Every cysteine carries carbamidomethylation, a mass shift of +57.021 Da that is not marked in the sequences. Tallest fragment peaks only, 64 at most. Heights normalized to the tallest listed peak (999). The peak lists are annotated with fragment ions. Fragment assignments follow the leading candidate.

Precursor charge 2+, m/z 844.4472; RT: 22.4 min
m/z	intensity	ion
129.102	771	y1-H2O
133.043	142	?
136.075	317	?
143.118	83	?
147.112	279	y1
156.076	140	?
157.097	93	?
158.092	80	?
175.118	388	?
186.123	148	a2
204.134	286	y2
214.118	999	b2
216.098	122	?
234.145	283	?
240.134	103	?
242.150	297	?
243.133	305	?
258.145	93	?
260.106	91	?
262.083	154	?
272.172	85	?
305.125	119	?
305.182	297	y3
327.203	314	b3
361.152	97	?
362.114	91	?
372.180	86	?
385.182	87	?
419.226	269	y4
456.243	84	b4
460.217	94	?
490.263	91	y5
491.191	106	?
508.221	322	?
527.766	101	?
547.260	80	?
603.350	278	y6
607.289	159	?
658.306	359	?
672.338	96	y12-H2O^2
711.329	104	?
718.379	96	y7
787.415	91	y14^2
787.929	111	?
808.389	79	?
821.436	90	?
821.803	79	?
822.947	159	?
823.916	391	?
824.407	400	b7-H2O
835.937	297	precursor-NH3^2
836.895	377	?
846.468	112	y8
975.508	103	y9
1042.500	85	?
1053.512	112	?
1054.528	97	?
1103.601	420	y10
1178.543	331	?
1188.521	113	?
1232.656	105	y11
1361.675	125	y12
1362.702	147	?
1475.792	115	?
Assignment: [Carbamyl]-AVLEEKEKDLANTGK - 0.99
Molecular formula: C71H122N20O27
Intensity explained: 45%
Bonds covered: 14 of 14
Protein match: Kinectin (KTN1, Q86UP2)
Taxon: Homo sapiens
Measured neutral mass: 1686.880 Da

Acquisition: Organism(s): Homo sapiens. Experimental condition: material: lung tissue; clinical group: adjacent non-tumor lung; method: label-free LC-MS/MS, Q Exactive, basic reversed-phase fractionation; fraction: bRPLC fraction 01. The sample was digested using trypsin. MS2 fragmentation method: HCD.